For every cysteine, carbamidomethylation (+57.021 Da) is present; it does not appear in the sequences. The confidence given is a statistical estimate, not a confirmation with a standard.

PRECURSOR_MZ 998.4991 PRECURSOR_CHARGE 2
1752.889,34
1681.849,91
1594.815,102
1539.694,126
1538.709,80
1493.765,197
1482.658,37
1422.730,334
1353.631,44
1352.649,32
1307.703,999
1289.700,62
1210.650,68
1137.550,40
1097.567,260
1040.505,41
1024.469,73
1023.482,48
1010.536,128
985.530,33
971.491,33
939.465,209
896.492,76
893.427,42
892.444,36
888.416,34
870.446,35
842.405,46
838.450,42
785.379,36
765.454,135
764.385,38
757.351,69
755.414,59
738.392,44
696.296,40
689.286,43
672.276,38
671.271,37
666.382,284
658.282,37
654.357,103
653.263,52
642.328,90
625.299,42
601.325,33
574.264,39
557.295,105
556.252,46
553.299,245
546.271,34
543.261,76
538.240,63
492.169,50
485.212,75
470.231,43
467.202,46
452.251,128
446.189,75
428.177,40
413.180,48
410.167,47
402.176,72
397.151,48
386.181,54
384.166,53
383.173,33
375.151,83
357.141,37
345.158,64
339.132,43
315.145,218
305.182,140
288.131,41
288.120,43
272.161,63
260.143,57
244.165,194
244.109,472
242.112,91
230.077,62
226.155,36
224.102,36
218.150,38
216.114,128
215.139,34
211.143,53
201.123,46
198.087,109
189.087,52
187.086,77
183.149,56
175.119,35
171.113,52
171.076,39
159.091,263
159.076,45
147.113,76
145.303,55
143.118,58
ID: GWASTADPLSNMVLTFSAK
ID confidence: almost certain, 99%
PTMs: none
Formula: C89H138N22O28S
Monoisotopic mass: 1994.9772 Da
Matched intensity: 63%
Backbone bonds with an ion: 17 of 18
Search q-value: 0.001
Measured neutral mass: 1994.984 Da
Order not shown by the fragments: G1-W2
Marked peaks: 147.113 = y1, 159.076 = internal AS, 159.091 = immonium W, 171.076 = internal ST-H2O, 183.149 = internal PL-CO, 189.087 = internal ST, 201.123 = y2-NH3, 211.143 = internal PL, 215.139 = internal LT, 216.114 = a2, 218.150 = y2, 244.109 = b2, 288.120 = internal TAD, 305.182 = y3, 315.145 = b3, 345.158 = internal WAS, 375.151 = internal STAD, 384.166 = b4-H2O, 402.176 = b4, 452.251 = y4, 485.212 = b5-H2O, 543.261 = internal PLSNM, 546.271 = a6, 553.299 = y5, 556.252 = b6-H2O, 574.264 = b6, 642.328 = internal PLSNMV, 654.357 = y12++, 666.382 = y6, 689.286 = b7, 765.454 = y7, 896.492 = y8, 1010.536 = y9, 1097.567 = y10, 1210.650 = y11, 1289.700 = y12-H2O, 1307.703 = y12, 1422.730 = y13, 1493.765 = y14, 1594.815 = y15, 1681.849 = y16, 1752.889 = y17

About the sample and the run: Sample source (organism): Mus musculus. The sample: genotype: wild type. The protease used was trypsin. The mass spectrometer used was Q Exactive Plus, with HCD as the fragmentation method.